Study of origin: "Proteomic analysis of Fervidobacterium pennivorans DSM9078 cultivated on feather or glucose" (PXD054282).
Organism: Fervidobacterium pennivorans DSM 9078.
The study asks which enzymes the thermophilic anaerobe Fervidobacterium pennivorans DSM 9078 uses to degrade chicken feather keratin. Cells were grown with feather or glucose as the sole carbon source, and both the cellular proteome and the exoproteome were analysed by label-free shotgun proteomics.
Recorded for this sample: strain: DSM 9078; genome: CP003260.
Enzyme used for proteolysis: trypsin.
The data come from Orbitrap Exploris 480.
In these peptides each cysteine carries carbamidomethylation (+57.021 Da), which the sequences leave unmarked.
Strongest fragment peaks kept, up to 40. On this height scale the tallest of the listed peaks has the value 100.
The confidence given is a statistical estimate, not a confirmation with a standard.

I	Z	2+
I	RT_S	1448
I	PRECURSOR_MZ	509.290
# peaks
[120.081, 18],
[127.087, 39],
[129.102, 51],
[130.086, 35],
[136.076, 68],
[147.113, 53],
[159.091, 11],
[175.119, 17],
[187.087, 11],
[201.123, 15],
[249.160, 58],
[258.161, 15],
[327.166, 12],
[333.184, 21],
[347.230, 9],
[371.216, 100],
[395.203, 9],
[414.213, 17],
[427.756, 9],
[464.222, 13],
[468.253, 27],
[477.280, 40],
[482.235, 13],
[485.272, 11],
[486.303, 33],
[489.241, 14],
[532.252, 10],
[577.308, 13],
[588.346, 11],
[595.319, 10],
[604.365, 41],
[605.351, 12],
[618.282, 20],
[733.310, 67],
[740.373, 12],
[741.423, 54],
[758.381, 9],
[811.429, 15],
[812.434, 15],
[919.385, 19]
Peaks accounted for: 147.113 is y1 | 347.230 is y3 | 604.365 is y6 | 741.423 is y7 | 371.216 is y7++ | 427.756 is y8++ | 414.213 is b3 | 758.381 is b7 | 129.102 is y1-H2O | 130.086 is y1-NH3 | 740.373 is b7-H2O | 249.160 is a2 | 201.123 is internal TV | 395.203 is internal HGTV | 136.076 is Y immonium
Suggested sequence: YIHGTVSIK
Chance of being right: 99%
Alternative assignments: none found
Modified residues: none | Chemical formula: C47H76N12O13 | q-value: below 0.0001 | From protein: Uncharacterized protein (Ferpe_1924, H9UEN0) | Location: 366-374 | Taxon: Fervidobacterium pennivorans | Neutral mass: 1016.565 Da | Stretches of unproven order: G4-V6